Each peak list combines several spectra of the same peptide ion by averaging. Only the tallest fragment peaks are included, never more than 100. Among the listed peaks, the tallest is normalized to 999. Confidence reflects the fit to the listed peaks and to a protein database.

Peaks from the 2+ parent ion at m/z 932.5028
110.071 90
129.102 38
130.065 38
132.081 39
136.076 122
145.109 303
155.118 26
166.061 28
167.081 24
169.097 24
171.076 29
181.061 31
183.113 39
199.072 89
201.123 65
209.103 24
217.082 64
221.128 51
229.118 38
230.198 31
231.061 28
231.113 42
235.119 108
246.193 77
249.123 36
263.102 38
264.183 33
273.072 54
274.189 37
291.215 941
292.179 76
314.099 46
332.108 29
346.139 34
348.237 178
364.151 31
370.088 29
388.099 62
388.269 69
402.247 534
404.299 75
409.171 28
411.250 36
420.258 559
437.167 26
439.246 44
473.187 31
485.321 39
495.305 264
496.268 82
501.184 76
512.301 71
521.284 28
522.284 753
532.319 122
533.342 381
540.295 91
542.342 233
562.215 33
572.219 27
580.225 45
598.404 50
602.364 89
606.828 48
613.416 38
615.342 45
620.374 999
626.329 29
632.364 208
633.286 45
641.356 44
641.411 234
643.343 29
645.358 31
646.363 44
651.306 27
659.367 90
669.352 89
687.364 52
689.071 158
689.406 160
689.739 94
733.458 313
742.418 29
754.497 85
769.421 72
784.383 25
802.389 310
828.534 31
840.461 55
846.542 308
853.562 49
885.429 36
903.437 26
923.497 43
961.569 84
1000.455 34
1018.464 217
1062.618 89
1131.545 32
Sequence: [+144.1021]-FFTFDTDLLSIEK[+144.1021] (0.99)
Elemental formula: C83[13C]6H134N16[15N]2O25
Intensity explained: 66%
Order not fixed by the main ion series: none
Peaks accounted for: y(4) (620.374) | y(1) (291.215) | b(3)-H2O (522.284) | y(2) (420.258) | y(2)-H2O (402.247) | y(3) (533.342) | y(5) (733.458) | b(5) (802.389) | y(6) (846.542) | cleaved tag (145.109) | b(7) (1018.464) | b(3) (540.295) | a(4) (659.367) | int(DT-H2O) (199.072) | b(4)-H2O (669.352) | y(8) (1062.618) | y(4)-H2O (602.364) | y(7) (961.569) | b(1) (292.179) | a(3) (512.301) | int(LS) (201.123) | int(DT) (217.082) | b(4) (687.364) | int(FT-CO) (221.128) | int(DTD-H2O) (314.099) | b(2) (439.246) | p-H2O²⁺ (923.497) | int(FT-H2O) (231.113) | int(LS-H2O) (183.113) | int(FD) (263.102) | int(DL) (229.118) | y(1)-NH3 (274.189) | a(2) (411.250) | b(6)-H2O (885.429) | int(FT) (249.123) | b(7)-H2O (1000.455) | int(TFD-H2O) (346.139) | a(1) (264.183) | b(8) (1131.545) | int(TFD) (364.151) | y(6)-H2O (828.534) | int(DTD) (332.108) | b(6) (903.437) | b(5)-H2O (784.383)

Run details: The sample under study is from Plasmodium falciparum. Fragmented using HCD.